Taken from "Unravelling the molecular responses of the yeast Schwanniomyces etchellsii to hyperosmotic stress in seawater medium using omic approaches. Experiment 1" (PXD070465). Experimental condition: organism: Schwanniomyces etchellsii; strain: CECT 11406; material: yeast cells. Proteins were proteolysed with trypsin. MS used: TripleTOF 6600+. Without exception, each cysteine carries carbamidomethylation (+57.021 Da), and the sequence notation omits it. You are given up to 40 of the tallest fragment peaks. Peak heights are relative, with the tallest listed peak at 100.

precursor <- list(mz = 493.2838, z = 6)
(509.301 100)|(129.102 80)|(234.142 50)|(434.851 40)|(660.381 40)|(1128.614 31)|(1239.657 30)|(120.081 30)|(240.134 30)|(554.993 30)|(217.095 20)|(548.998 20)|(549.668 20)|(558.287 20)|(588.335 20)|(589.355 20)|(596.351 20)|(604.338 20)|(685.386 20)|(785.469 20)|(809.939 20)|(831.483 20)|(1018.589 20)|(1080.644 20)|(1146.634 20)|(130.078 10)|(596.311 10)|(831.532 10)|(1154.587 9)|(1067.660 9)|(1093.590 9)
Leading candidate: QKLTSRPGLNLKPIDFESVKQDLISK, 60%
Fragment ions: y_9^2 (509.301), y_1-18 (129.102), y_2 (234.142), b_12-17^2 (660.381), y_10-18 (1128.614), b_22-17^2 (1239.657), b_2-18^2 (120.081), b_2-17 (240.134), b_11-17^2 (596.351), y_6-18 (685.386), y_14^2 (809.939), y_7 (831.483), y_10 (1146.634)